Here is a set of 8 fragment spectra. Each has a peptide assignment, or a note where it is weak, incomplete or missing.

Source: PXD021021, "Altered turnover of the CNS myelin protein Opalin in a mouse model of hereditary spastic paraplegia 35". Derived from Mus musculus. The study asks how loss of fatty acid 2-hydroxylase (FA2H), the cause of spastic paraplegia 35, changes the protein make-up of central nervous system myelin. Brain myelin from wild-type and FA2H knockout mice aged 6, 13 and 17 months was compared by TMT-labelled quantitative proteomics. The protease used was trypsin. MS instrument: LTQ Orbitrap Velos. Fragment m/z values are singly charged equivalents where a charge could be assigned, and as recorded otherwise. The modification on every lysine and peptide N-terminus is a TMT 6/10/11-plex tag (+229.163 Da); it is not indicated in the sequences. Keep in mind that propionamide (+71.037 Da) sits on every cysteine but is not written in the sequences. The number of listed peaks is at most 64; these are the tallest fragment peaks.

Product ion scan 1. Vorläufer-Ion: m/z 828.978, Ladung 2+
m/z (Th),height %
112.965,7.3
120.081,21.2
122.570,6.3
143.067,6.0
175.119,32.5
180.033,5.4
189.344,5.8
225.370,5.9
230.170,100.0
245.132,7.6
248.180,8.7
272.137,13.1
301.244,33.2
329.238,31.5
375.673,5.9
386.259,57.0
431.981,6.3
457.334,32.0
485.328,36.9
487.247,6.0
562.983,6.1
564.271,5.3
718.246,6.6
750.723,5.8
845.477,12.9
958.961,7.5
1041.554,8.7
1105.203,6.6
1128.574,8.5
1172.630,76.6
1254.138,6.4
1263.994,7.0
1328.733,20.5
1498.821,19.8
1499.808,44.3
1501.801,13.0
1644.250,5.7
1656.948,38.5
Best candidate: VGVPTETGALTLNR [75%]; alternatively other [25%]
Fragment assignments: 175.119 [y1]; 230.170 [whole tag]; 272.137 [y2-NH3]; 301.244 [a1]; 329.238 [b1]; 386.259 [b2]; 457.334 [a3]; 485.328 [b3]; 845.477 [y8]; 1172.630 [y11]; 1328.733 [y13]; 1656.948 [precursor]

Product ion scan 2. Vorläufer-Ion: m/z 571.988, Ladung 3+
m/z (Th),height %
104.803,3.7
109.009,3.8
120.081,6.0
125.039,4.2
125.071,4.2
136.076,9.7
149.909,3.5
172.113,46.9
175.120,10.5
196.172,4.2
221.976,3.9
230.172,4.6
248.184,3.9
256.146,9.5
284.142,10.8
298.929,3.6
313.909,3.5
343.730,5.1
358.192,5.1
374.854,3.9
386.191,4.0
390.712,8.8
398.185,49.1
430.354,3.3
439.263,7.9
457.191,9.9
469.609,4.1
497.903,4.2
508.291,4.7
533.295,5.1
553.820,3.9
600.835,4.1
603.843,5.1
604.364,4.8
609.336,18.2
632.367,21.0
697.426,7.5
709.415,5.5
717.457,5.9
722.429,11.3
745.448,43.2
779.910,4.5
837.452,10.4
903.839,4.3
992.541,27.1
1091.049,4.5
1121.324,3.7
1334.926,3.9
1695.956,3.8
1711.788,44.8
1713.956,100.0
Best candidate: RGASLYDLTSFVR [80%]; alternatively other [20%]
Fragment assignments: 120.081 [F immonium]; 136.076 [Y immonium]; 175.120 [y1]; 230.172 [whole tag]; 439.263 [b6(2+)]; 508.291 [y4]; 603.843 [b9(2+)]; 609.336 [y5]; 697.426 [b5-NH3]; 722.429 [y6]; 837.452 [y7]; 992.541 [b7]; 1713.956 [precursor]

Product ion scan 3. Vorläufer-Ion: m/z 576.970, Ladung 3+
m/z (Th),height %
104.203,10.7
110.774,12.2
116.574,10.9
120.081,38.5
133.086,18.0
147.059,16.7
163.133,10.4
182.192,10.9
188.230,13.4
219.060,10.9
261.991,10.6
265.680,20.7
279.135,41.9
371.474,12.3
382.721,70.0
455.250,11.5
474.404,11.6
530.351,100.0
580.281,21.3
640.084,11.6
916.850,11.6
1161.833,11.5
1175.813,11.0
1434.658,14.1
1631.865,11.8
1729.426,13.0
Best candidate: no peptide assigned

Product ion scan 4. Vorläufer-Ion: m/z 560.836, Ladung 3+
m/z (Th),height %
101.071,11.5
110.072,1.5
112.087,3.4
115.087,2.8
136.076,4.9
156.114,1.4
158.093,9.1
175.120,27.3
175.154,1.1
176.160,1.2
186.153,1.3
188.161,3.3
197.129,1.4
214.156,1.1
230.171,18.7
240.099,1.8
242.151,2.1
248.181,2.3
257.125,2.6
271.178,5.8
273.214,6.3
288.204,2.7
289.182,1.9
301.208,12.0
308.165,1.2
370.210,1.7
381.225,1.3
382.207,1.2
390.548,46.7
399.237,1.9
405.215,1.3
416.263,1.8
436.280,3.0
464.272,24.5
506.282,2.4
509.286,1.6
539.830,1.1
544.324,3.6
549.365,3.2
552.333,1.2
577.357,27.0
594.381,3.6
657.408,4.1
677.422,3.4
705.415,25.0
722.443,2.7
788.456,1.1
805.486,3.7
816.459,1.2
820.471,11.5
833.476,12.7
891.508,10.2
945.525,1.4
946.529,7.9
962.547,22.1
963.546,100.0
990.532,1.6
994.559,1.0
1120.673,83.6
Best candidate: no peptide assigned

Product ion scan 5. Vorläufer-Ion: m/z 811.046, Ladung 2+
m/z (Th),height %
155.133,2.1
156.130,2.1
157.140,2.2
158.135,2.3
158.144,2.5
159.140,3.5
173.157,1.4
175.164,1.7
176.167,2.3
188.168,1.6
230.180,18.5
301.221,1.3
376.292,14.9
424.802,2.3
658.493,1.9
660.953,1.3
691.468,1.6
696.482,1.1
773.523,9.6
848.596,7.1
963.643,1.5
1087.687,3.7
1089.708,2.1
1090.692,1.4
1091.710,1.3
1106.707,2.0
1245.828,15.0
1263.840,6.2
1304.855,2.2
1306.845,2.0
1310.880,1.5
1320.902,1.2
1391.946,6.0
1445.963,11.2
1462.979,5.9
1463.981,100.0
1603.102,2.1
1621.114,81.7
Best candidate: unassigned

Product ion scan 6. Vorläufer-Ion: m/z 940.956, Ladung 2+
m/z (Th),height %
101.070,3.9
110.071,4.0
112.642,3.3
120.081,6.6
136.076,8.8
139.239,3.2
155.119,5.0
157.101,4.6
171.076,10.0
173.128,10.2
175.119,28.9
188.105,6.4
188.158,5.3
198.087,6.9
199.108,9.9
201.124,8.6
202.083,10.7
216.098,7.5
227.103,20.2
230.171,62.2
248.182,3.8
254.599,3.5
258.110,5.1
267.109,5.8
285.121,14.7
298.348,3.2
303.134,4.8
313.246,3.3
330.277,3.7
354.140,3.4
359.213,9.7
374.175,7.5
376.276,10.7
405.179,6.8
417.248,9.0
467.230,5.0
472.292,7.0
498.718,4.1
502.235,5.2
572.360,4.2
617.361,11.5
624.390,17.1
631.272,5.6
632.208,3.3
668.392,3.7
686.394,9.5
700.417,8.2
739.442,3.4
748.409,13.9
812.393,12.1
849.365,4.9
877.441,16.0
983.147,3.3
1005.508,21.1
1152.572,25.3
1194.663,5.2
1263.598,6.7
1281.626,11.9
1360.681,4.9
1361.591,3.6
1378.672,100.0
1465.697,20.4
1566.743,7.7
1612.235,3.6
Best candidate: not identified

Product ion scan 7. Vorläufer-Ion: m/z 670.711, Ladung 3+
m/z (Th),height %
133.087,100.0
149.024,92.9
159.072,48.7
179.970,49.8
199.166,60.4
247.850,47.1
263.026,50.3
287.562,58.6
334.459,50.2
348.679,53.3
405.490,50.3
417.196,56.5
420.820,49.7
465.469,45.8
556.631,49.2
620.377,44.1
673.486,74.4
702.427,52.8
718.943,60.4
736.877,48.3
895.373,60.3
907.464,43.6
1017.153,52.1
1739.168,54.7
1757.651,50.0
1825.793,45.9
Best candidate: unknown

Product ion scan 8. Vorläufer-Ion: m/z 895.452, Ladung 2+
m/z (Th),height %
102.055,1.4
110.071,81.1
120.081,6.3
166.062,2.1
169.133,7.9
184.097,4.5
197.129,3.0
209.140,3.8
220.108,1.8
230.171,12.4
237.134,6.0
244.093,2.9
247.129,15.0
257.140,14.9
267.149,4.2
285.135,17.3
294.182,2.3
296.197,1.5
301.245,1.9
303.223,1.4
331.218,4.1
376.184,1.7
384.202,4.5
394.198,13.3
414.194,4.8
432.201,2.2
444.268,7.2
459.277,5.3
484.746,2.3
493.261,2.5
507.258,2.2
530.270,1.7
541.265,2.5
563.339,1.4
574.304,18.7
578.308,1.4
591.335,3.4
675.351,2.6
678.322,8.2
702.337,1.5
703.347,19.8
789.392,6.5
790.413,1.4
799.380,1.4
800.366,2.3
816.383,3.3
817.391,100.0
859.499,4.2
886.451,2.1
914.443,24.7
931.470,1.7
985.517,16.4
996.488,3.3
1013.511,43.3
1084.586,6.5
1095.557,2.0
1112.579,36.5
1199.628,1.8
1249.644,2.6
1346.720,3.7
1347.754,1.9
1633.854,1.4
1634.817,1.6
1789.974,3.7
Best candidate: no reliable match